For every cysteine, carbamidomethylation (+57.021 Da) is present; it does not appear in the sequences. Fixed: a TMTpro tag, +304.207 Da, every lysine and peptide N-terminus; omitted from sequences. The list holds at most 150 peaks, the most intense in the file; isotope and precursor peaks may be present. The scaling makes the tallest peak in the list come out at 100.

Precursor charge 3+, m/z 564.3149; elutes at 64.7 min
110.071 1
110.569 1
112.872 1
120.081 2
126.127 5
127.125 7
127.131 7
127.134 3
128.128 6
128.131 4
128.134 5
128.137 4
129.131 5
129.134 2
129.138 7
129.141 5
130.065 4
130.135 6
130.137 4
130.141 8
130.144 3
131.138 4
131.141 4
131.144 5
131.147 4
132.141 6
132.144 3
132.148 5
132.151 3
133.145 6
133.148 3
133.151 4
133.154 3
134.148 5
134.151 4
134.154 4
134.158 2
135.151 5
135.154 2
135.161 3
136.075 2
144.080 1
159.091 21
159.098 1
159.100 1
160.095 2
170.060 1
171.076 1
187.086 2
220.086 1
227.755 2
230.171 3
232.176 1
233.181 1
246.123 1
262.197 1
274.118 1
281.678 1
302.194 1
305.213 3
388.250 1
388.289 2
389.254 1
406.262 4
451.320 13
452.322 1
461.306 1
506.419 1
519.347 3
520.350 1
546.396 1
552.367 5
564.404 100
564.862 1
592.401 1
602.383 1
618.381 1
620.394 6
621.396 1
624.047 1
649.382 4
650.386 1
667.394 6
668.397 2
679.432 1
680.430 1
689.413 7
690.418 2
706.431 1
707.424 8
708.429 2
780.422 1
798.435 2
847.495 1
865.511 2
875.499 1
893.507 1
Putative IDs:
- TITSWMDTK (near certain)
Modified residues: only the fixed ones
Elemental formula: C63[13C]14H125N13[15N]4O22S
Mass error: -1.7 ppm
Intensity explained: 66%
Precursor neutral mass: 1689.923 Da
Peak annotations: reporter 126.13 | reporter 127.13 | reporter 127.13 | reporter 127.13 | reporter 128.13 | reporter 128.13 | reporter 128.13 | reporter 128.14 | reporter 129.13 | reporter 129.13 | reporter 129.14 | reporter 129.14 | reporter 130.14 | reporter 130.14 | reporter 130.14 | reporter 130.14 | reporter 131.14 | reporter 131.14 | reporter 131.14 | reporter 131.15 | reporter 132.14 | reporter 132.14 | reporter 132.15 | reporter 132.15 | reporter 133.15 | reporter 133.15 | reporter 133.15 | reporter 133.15 | reporter 134.15 | reporter 134.15 | reporter 134.15 | reporter 134.16 | reporter 135.15 | reporter 135.15 | reporter 135.16 | immonium W 159.09 | immonium W iso1 160.10 | int(SW-CO) 246.12 | int(SW) 274.12 | whole tag 305.21 | b1 406.26 | y1 451.32 | y1 iso1 452.32 | b2 519.35 | b2 iso1 520.35 | y2 552.37 | a3 592.40 | b3-H2O 602.38 | b3 620.39 | b3 iso1 621.40 | y3-H2O 649.38 | y3-H2O iso1 650.39 | y3 667.39 | y3 iso1 668.40 | a4 679.43 | a4 iso1 680.43 | b4-H2O 689.41 | b4-H2O iso1 690.42 | b4 707.42 | b4 iso1 708.43 | y4-H2O 780.42 | y4 798.44 | a5 865.51 | b5-H2O 875.50 | b5 893.51

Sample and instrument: Biological source: Homo sapiens. Peptides were generated by digestion with trypsin. Fragmentation: HCD.